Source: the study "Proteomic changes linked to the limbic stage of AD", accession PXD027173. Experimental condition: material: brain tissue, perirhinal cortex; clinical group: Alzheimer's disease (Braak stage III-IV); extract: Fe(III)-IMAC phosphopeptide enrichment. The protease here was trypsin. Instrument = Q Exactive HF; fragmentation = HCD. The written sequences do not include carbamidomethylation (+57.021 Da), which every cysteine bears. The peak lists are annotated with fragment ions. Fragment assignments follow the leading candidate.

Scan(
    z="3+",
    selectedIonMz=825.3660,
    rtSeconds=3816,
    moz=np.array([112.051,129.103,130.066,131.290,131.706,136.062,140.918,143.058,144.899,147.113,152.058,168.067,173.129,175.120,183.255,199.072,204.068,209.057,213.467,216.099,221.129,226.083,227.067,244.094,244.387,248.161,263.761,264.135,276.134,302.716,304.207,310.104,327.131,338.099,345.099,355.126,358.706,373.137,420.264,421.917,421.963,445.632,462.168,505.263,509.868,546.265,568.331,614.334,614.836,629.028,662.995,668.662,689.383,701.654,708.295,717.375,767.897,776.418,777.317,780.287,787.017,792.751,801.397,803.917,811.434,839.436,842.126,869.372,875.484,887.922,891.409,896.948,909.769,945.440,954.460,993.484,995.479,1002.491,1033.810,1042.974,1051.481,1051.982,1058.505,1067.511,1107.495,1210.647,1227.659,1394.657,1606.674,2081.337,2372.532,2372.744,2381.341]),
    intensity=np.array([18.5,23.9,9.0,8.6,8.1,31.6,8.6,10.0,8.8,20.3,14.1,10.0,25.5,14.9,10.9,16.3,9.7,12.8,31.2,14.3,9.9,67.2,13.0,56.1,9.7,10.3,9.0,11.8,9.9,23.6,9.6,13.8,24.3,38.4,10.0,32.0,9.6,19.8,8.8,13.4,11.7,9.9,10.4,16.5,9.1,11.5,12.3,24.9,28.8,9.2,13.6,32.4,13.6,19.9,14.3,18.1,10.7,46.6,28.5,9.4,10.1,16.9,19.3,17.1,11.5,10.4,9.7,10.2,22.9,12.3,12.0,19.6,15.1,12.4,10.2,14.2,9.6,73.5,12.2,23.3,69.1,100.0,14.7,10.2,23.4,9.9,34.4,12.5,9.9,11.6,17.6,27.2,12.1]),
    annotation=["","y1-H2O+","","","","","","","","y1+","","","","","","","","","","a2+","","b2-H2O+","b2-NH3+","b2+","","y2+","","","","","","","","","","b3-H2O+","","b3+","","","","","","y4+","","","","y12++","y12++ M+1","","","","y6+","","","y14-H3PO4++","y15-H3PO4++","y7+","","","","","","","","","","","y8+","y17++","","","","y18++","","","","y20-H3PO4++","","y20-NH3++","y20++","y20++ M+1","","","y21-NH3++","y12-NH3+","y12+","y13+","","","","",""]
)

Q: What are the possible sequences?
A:
- ENEPDDAATHS(+79.97)PPGTVSALQETK	almost certain, 98%

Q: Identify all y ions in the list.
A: y1, y2, y4, y6, y7, y8, y12, y13, y17, y18 and y20.

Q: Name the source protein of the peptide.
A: SH3 and cysteine-rich domain-containing protein 2 (STAC2, Q6ZMT1), residues 8 to 30.

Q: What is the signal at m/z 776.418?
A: Peak m/z 776.418 -> y7+: the last 7 residues (SALQETK), charge 1+.